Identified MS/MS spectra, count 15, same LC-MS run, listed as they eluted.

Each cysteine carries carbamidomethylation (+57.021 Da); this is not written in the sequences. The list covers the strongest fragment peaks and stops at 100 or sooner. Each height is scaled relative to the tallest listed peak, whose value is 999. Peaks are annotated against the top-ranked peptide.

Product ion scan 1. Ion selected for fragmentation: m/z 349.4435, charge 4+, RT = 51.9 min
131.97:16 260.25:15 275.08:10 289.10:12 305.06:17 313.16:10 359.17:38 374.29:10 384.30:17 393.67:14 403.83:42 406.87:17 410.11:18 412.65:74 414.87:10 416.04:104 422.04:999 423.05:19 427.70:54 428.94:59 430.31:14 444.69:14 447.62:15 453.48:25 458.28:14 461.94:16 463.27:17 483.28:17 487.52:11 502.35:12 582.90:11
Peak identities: {"b3": 359.17, "b7 2+": 403.83, "b4": 416.04, "b11 3+": 422.04}
Top candidate: DKDGKYVSKELI (high)
Modified residues: none
Formula: C62H103N15O21
Precursor error: -0.3 ppm
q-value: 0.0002
Protein match: Phosphoglycerate mutase (gpm1, P36623)

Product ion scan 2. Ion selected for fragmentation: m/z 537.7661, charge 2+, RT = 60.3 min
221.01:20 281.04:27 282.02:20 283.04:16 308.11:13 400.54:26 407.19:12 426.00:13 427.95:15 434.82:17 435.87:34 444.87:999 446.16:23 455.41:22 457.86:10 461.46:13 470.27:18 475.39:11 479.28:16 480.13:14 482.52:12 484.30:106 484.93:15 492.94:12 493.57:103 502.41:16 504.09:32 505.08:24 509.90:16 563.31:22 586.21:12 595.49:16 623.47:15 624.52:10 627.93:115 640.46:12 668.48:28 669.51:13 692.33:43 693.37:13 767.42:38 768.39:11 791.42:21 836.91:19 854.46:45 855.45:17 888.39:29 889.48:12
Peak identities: {"y8-H2O 2+": 435.87, "y8 2+": 444.87, "a5 or b9-H2O 2+": 484.30, "b9 2+": 493.57, "y5": 563.31, "b6": 668.48, "b6 isotope": 669.51, "y6": 692.33, "y6 isotope": 693.37, "b7": 767.42, "b7 isotope": 768.39, "y7": 791.42, "b8": 854.46, "b8 isotope": 855.45, "y8": 888.39, "y8 isotope": 889.48}
Top candidate: DAPVERVSMA (high)
Modified residues: none
Formula: C44H75N13O16S
Precursor error: +0.1 ppm
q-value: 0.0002
Protein match: Pyruvate dehydrogenase E1 component subunit beta, mitochondrial (pdb1, Q09171)

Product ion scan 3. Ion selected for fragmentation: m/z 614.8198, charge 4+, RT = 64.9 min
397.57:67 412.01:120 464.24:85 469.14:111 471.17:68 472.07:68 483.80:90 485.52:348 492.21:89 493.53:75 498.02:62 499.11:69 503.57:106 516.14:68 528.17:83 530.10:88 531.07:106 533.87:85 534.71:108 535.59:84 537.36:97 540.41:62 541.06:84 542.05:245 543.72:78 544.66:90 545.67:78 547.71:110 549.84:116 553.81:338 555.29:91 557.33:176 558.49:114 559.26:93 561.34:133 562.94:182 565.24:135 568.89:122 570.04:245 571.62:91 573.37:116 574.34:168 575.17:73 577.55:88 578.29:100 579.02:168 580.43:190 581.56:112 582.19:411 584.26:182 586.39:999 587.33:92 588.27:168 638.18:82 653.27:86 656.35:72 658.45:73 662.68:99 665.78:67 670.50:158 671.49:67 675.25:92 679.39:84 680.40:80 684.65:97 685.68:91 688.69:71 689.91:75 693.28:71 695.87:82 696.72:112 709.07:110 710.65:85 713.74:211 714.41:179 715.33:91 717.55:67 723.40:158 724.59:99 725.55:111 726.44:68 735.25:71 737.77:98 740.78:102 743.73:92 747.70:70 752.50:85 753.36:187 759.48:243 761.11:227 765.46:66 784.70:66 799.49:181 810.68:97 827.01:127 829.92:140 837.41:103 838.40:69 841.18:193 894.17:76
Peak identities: {"b5": 557.33, "b10 2+": 582.19, "y4": 586.39, "y4 isotope": 587.33, "b6": 670.50, "b6 isotope": 671.49, "y5": 723.40, "y12 2+": 761.11, "b7": 799.49, "b14 2+": 810.68, "y6": 837.41, "y6 isotope": 838.40, "y14 2+": 894.17}
Top candidate: DARTIIEHARVQTQNHRFTY (high)
Modified residues: none
Formula: C106H166N36O32
Precursor error: +1.3 ppm
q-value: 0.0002
Protein match: Probable proteasome subunit alpha type-5 (pup2, Q9UT97)

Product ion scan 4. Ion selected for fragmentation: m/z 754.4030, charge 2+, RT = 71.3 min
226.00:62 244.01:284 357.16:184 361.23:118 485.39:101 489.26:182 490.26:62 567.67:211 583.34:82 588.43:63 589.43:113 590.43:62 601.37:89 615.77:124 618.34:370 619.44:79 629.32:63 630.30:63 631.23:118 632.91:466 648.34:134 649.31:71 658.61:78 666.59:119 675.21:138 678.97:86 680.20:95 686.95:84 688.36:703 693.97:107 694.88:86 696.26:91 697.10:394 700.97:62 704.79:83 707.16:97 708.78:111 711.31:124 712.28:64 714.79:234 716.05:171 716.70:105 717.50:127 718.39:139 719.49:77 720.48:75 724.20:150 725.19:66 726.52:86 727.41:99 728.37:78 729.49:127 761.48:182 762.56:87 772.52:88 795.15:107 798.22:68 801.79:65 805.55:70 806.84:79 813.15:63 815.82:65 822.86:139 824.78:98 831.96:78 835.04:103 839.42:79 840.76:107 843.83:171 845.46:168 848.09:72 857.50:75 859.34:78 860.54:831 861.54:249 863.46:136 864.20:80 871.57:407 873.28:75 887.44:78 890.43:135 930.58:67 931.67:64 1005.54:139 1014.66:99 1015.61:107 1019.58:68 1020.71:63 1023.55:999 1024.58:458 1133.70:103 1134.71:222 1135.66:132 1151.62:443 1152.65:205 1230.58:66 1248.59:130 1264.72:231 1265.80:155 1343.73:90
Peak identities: {"b2-H2O": 226.00, "b2": 244.01, "b3": 357.16, "y3": 361.23, "y4": 489.26, "y4 isotope": 490.26, "y5-NH3": 601.37, "y5": 618.34, "y5 isotope": 619.44, "b5-H2O": 630.30, "b5-NH3": 631.23, "y10 2+": 632.91, "b5": 648.34, "b5 isotope": 649.31, "y11 2+": 697.10, "b6": 761.48, "b6 isotope": 762.56, "y7": 860.54, "y7 isotope": 861.54, "b7": 890.43, "y8-H2O": 1005.54, "b8": 1019.58, "y8": 1023.55, "y8 isotope": 1024.58, "y9": 1151.62, "y9 isotope": 1152.65, "b10-H2O": 1230.58, "b10": 1248.59, "y10": 1264.72, "y10 isotope": 1265.80, "b11-H2O": 1343.73}
Top candidate: DQLQYLEEKTIK (high)
Modified residues: none
Formula: C67H110N16O23
Precursor error: -1.0 ppm
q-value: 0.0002
Protein match: Heat shock protein 90 homolog (swo1, P41887)

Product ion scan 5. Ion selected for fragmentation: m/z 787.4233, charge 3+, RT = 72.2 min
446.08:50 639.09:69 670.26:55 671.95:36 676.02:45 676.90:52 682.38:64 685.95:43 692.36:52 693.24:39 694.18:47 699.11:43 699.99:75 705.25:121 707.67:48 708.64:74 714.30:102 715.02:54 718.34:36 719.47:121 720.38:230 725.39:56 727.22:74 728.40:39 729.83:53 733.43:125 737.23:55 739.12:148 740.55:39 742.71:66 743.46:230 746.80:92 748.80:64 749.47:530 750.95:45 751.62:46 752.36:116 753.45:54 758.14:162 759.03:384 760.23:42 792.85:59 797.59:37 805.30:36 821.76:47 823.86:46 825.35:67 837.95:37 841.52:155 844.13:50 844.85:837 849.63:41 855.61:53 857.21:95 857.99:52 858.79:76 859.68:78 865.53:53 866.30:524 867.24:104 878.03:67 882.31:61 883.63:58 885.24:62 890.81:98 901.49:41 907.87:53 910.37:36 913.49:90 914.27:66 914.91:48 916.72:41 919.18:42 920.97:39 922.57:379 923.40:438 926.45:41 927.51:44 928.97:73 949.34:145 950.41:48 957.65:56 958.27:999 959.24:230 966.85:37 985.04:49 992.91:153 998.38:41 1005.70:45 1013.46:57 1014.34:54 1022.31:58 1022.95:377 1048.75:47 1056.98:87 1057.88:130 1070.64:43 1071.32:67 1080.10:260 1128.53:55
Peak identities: {"b4": 446.08, "b18 3+": 705.25, "y19 3+": 720.38, "b19 3+": 739.12, "b13 2+": 759.03, "y15-H2O 2+": 857.21, "y15 2+": 866.30, "y16-H2O 2+": 913.49, "y16 2+": 922.57, "y17 2+": 958.27, "b17 2+": 992.91, "y18 2+": 1022.95, "b18 2+": 1056.98, "y19 2+": 1080.10}
Top candidate: DSNEALFSKVLRRPIEKETGA (high)
Modified residues: none
Formula: C102H170N30O34
Precursor error: -0.6 ppm
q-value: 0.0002
Protein match: Isoleucine--tRNA ligase, cytoplasmic (irs1, O13651)

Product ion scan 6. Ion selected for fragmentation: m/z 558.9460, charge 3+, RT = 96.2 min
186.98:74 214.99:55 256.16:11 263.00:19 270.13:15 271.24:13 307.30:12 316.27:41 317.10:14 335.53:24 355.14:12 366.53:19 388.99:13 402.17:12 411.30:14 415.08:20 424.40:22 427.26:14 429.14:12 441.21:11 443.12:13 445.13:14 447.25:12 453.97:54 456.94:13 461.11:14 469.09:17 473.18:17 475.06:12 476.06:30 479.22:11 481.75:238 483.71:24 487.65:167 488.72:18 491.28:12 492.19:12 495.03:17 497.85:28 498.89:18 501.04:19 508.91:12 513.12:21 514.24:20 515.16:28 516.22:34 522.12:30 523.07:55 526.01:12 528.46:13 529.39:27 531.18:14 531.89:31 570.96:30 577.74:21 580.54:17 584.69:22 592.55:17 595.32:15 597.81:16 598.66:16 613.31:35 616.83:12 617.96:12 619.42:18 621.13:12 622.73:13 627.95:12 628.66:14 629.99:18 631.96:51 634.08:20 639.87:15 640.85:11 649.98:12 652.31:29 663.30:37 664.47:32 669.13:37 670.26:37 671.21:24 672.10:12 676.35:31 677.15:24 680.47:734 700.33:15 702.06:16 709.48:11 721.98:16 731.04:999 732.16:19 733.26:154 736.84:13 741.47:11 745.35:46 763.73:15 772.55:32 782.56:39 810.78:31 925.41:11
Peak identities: {"a2": 186.98, "b2": 214.99, "b3": 316.27, "y12-H2O 3+": 481.75, "y12 3+": 487.65, "y4": 516.22, "y8 2+": 531.89, "b6": 613.31, "y10 2+": 631.96, "y5": 663.30, "y11 2+": 680.47, "y12 2+": 731.04}
Top candidate: DVTPSIHDFFNNLR (high)
Modified residues: none
Formula: C75H111N21O23
Precursor error: +0.0 ppm
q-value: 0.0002
Protein match: Fimbrin (fim1, O59945)

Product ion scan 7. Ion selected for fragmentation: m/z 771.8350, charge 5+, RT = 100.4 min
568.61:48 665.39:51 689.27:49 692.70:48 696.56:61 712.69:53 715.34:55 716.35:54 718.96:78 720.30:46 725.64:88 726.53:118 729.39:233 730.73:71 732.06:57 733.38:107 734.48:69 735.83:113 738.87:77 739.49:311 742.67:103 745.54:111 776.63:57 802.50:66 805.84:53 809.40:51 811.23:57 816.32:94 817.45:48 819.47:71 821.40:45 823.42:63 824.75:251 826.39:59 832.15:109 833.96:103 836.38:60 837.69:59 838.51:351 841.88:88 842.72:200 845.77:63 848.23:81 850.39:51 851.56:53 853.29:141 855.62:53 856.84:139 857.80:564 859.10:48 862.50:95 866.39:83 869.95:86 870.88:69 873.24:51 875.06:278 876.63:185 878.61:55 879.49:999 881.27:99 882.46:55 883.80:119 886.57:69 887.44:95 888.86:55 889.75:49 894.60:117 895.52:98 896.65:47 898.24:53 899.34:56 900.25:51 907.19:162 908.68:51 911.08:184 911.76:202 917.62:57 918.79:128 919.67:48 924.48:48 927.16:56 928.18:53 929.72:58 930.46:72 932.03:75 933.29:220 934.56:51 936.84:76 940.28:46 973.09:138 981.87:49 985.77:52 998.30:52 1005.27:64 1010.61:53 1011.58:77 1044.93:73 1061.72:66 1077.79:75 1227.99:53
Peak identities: {"y6": 733.38, "b8": 826.39, "y7": 862.50, "y15 2+": 875.06, "y9": 1061.72}
Top candidate: DVKSPVTVDKEKVRQAIVNSMENLIKAEPKITKF (high)
Modified residues: none
Formula: C171H292N46O52S
Precursor error: +1.2 ppm
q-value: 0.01
Protein match: Dihydroxyacetone kinase 1 (dak1, O13902)

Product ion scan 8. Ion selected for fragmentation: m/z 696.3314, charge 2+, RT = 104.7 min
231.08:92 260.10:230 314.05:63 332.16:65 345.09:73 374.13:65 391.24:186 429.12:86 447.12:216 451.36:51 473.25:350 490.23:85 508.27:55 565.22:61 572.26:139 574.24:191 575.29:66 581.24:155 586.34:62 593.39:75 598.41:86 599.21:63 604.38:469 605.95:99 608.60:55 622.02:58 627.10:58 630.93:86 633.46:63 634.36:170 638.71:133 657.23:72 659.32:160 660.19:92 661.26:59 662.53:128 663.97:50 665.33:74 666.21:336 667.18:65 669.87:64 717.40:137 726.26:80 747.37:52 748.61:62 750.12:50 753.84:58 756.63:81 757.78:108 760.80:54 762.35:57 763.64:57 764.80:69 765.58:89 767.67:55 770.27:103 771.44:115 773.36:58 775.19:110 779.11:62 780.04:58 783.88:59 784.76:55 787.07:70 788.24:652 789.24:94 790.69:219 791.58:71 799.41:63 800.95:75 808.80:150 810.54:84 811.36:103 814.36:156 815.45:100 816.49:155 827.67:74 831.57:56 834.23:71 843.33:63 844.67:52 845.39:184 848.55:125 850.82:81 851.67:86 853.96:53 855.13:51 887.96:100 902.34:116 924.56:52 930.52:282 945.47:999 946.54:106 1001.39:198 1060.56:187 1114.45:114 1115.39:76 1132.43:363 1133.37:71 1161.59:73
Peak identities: {"b2": 231.08, "y2": 260.10, "b3-H2O": 314.05, "b3": 332.16, "y3-NH3": 374.13, "y3": 391.24, "b4-H2O": 429.12, "b4": 447.12, "y8 2+ or y4-NH3": 473.25, "y4": 490.23, "y10 2+": 581.24, "y5-H2O": 586.34, "y5": 604.38, "b11 2+": 630.93, "b6-H2O": 657.23, "y6": 717.40, "b7-H2O": 770.27, "b7": 788.24, "b7 isotope": 789.24, "y7": 848.55, "b8": 902.34, "y8": 945.47, "y8 isotope": 946.54, "b9": 1001.39, "y9": 1060.56, "b10-H2O": 1114.45, "b10": 1132.43, "b10 isotope": 1133.37, "y10": 1161.59}
Top candidate: DDTDPMINVMKL (high)
Modified residues: none
Formula: C58H98N14O21S2
Precursor error: +0.7 ppm
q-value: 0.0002
Protein match: 26S proteasome regulatory subunit 4 homolog (mts2, P36612)

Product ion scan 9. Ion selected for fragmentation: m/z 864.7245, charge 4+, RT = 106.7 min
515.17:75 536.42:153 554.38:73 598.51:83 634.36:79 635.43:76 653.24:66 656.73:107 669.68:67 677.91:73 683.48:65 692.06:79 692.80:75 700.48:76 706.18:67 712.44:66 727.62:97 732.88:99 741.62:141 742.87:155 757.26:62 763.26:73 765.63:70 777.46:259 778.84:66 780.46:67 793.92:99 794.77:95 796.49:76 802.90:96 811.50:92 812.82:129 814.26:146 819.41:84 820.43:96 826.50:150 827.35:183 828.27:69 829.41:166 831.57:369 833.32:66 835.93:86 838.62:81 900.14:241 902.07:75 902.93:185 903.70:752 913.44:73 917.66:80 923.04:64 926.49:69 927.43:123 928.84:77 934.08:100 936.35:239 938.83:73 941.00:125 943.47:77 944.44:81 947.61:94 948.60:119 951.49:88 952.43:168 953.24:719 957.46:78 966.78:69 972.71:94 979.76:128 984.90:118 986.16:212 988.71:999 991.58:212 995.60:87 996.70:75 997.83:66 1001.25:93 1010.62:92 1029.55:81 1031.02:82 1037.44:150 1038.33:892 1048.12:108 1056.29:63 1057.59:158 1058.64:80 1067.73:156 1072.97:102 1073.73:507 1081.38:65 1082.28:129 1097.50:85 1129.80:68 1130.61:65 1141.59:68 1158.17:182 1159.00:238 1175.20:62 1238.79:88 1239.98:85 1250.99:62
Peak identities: {"b6-H2O": 554.38, "b7": 700.48, "b15 2+": 741.62, "b17 2+": 826.50, "b8": 829.41, "y16 2+": 902.93, "y8": 951.49, "y17 2+": 952.43, "b9": 957.46, "b10-H2O": 1010.62, "b11": 1141.59, "y22 2+": 1158.17}
Top candidate: DVTGKAQEKAIGLAVAVGSGFIYQTTFKKEVIS (high)
Modified residues: none
Formula: C157H255N39O48
Precursor error: -0.7 ppm
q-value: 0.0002
Protein match: Probable ketol-acid reductoisomerase, mitochondrial (ilv5, P78827)

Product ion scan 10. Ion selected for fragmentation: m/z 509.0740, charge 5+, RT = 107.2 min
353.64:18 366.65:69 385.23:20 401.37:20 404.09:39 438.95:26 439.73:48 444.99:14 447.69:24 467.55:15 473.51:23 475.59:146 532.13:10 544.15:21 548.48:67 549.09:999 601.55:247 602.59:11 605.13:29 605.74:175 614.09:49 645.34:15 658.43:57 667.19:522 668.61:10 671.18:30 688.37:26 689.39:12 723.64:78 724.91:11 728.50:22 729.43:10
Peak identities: {"y8 2+": 475.59, "y9 2+": 549.09, "b11 2+": 601.55, "y10 2+": 605.74, "b12 2+": 667.19, "b6": 688.37, "b6 isotope": 689.39, "y12 2+": 728.50}
Top candidate: DLRFGVKNGVDMIFASFIRRAE (fairly high)
Modified residues: none
Formula: C114H181N33O31S
Precursor error: +0.6 ppm
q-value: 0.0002
Protein match: Pyruvate kinase (pyk1, Q10208)

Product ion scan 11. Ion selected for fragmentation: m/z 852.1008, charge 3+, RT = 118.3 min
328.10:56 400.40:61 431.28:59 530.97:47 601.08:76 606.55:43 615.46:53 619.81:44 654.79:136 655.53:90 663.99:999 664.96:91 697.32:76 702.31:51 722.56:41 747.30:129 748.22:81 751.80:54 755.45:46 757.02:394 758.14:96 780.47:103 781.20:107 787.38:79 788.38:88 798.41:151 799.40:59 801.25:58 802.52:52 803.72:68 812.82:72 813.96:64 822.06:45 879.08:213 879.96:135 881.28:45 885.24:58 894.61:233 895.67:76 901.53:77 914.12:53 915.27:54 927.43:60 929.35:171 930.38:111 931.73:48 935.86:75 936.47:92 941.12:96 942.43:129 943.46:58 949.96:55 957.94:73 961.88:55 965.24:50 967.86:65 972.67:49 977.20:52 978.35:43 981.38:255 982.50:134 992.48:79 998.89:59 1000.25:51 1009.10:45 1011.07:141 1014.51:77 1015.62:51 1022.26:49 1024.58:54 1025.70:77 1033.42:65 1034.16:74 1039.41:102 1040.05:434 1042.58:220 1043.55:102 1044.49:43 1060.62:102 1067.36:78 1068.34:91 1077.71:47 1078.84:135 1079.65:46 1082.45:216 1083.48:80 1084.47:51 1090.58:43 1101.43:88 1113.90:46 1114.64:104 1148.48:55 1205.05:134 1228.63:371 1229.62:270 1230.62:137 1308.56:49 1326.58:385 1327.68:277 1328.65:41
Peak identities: {"b3": 328.10, "y11 2+": 663.99, "b7": 697.32, "y6": 747.30, "y6 isotope": 748.22, "y12 2+": 757.02, "b8-H2O": 780.47, "b14 2+": 787.38, "b8": 798.41, "b8 isotope": 799.40, "y14 2+": 879.08, "y15 2+": 929.35, "y16 2+": 957.94, "y8": 981.38, "y8 isotope": 982.50, "b10-H2O": 1024.58, "b10": 1042.58, "b10 isotope": 1043.55, "y18 2+": 1078.84, "y9": 1082.45, "y9 isotope": 1083.48, "b19 2+": 1090.58, "b21 2+": 1205.05, "b11": 1228.63, "y11": 1326.58, "y11 isotope": 1327.68}
Top candidate: DVIAKLGTPFWPFTSFNEEDIK (high)
Modified residues: none
Formula: C121H176N26O35
Precursor error: +0.6 ppm
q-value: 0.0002
Protein match: Cardiolipin synthase (CMP-forming) / mitochondrial hydrolase fusion protein (crd1, O13899)

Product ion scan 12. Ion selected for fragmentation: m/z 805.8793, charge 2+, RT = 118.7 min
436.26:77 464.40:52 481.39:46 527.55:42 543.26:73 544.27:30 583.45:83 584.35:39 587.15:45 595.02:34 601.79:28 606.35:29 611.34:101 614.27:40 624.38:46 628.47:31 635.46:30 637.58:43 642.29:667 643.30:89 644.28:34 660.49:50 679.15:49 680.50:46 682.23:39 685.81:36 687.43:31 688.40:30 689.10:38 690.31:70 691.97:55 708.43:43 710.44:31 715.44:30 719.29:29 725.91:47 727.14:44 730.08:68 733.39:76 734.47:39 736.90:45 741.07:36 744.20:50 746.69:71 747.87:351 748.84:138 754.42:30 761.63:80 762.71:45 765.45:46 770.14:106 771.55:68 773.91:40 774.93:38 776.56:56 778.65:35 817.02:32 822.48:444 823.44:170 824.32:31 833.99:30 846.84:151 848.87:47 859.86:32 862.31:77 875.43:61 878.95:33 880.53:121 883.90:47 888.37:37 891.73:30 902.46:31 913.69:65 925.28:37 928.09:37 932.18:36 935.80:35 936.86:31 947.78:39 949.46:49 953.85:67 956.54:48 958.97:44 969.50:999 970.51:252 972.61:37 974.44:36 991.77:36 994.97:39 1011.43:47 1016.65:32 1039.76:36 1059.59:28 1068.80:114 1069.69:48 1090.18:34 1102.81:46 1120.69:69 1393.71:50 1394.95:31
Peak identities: {"b5": 543.26, "b5 isotope": 544.27, "b6-H2O": 624.38, "b6": 642.29, "b6 isotope": 643.30, "y8": 822.48, "y8 isotope": 823.44, "y9": 969.50, "y9 isotope": 970.51, "b13": 1393.71}
Top candidate: DCPGLVFPSFATTQA (fairly high)
Modified residues: only the fixed ones
Formula: C72H107N17O23S
Precursor error: -0.4 ppm
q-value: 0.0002
Protein match: Large subunit GTPase 1 (lsg1, Q10190)

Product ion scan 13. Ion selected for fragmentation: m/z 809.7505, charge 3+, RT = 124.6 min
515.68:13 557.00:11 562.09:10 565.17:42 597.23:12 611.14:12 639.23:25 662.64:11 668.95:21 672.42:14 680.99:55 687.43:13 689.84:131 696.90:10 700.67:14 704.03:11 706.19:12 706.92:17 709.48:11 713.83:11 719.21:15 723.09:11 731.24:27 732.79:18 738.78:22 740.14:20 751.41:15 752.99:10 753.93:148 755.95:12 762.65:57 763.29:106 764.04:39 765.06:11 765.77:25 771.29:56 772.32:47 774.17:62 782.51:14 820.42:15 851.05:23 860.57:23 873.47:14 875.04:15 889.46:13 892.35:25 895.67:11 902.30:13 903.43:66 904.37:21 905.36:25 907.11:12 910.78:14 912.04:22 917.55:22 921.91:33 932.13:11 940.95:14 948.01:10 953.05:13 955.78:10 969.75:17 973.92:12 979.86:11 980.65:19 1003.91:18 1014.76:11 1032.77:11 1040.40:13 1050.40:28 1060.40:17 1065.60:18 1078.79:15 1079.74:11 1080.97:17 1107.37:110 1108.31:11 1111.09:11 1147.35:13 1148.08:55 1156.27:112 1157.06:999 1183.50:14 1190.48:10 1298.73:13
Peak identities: {"b12 2+": 689.84, "b13-H2O 2+": 753.93, "b13 2+": 763.29, "y9": 903.43, "y9 isotope": 904.37, "b8": 917.55, "y10": 1050.40, "b20 2+": 1107.37, "y21 2+ or b21 2+": 1156.27}
Top candidate: DPSYRGQILVFTFPTVGNYGVP (fairly high)
Modified residues: none
Formula: C114H167N27O32
Precursor error: +1.1 ppm
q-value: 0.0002
Protein match: Multifunctional protein ura1 (ura1, Q09794)

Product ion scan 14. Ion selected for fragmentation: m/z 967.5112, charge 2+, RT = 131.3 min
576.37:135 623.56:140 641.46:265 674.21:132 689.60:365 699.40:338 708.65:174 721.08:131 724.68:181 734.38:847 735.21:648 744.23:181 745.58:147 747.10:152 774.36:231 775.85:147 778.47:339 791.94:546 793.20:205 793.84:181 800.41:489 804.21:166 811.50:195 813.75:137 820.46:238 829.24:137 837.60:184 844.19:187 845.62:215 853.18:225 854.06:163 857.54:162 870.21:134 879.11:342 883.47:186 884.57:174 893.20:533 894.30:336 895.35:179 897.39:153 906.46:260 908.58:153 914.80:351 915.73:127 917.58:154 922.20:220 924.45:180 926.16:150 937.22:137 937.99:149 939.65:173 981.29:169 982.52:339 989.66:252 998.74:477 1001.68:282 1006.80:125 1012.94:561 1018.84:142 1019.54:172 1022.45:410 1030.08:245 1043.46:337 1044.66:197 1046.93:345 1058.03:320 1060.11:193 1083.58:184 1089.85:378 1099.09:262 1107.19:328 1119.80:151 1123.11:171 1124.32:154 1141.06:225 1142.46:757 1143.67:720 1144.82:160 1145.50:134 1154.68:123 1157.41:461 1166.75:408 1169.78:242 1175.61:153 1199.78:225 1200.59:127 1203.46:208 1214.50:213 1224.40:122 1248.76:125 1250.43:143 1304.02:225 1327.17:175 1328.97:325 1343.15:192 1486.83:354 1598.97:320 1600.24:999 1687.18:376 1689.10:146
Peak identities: {"a7 or y8-H2O": 774.36, "b9": 1043.46, "b10": 1142.46}
Top candidate: DSMLEIIQLVGKSALSET (fairly high); or DSMLEIILQVGKSALSET (very low)
Modified residues: none
Formula: C83H144N20O30S
Precursor error: +0.0 ppm
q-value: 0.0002
Protein match: V-type proton ATPase catalytic subunit A (vma1, P31406)

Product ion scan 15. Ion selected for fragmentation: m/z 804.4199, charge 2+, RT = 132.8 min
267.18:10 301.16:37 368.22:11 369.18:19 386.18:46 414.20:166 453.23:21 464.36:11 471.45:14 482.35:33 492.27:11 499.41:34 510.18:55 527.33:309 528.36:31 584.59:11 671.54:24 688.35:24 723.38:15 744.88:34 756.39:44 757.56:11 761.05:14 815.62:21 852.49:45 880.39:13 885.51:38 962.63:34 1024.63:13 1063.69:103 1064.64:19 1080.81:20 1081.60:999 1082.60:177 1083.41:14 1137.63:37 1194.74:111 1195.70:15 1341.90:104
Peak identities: {"y2": 267.18, "b3": 301.16, "a4": 386.18, "y3 or b4": 414.20, "y4-H2O": 453.23, "a5": 499.41, "b5-NH3": 510.18, "b5": 527.33, "b5 isotope": 528.36, "y7": 756.39, "y7 isotope": 757.56, "b8": 852.49, "y8": 885.51, "b10": 1024.63, "y10-H2O": 1063.69, "y10-H2O isotope": 1064.64, "y10": 1081.60, "y10 isotope": 1082.60, "b11": 1137.63, "y11 or b12": 1194.74, "b13": 1341.90}
Top candidate: DANIIPVETALGFFT (high)
Modified residues: none
Formula: C75H114N16O23
Precursor error: +0.6 ppm
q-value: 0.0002
Protein match: Acid phosphatase (pho1, P08091)

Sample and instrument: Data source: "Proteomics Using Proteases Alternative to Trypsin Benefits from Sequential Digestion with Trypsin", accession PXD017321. The specimen is from Schizosaccharomyces pombe OY26. Conditions of this sample: strain: oy26; material: whole cell lysate; extract: in-gel digest with AspN. Proteins were proteolysed with Asp-N. Acquisition details: instrument LTQ Orbitrap Elite, fragmentation CID. Low-resolution MS/MS; allow 0.5 m/z on fragment masses.